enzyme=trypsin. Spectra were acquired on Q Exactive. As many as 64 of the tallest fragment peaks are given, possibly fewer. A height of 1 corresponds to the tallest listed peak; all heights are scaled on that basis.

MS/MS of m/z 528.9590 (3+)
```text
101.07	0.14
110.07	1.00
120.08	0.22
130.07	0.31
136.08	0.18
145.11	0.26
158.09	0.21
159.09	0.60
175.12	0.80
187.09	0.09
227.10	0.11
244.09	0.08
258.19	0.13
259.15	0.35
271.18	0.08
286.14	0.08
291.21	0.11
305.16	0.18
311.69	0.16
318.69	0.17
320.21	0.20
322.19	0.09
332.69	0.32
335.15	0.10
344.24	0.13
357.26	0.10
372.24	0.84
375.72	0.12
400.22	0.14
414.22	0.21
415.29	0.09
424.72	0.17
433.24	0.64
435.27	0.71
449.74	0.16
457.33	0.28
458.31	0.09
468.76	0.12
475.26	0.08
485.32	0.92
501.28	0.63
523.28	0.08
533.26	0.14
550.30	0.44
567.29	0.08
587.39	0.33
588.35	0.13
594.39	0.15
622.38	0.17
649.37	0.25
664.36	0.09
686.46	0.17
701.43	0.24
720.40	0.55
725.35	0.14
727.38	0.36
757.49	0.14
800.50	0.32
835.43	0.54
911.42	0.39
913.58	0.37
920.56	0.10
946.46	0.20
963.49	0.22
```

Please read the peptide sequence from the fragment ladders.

The neutral mass is 1583.855 Da for the 3+ precursor at m/z 528.9590.

y series read C-terminus first; origin at water plus a proton (19.018):
y1 175.12: +156.10 = R
y2 322.19: +147.07 = F
y3 435.27: +113.08 = L/I
y4 550.30: +115.03 = D
y5 649.37: +99.07 = V
y6 720.40: +71.03 = A
y7 835.43: +115.03 = D
y8 963.49: +128.06 = Q
Final y -> MH+: 621.37 = residues left unassigned

b ladder from the N-terminus, baseline proton = 1.007:
b1 259.15: +258.14 = N with the terminal +144.10
b2 372.24: +113.09 = L/I
b3 485.32: +113.08 = L/I
b4 622.38: +137.06 = H

(itraq4)-NLLHQDAVDLFR, calculated mass 1583.854 Da, is the peptide that was matched. The masses do not tell L from I, so that choice is not read from the ladders.

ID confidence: 99%
Peak identities: 101.07 = imm Q, 110.07 = imm H, 120.08 = imm F, 145.11 = tag ion, 158.09 = y1-NH3, 175.12 = y1, 244.09 = QD internal, 259.15 = b1, 305.16 = y2-NH3, 311.69 = b4++, 322.19 = y2, 344.24 = a2, 372.24 = b2, 375.72 = b5++, 424.72 = b6-NH3++, 433.24 = b6++, 435.27 = y3, 457.33 = a3, 468.76 = b7++, 485.32 = b3, 523.28 = parent-NH3+++, 550.30 = y4, 567.29 = b9-NH3++, 594.39 = a4, 622.38 = b4, 649.37 = y5, 720.40 = y6, 835.43 = y7, 946.46 = y8-NH3, 963.49 = y8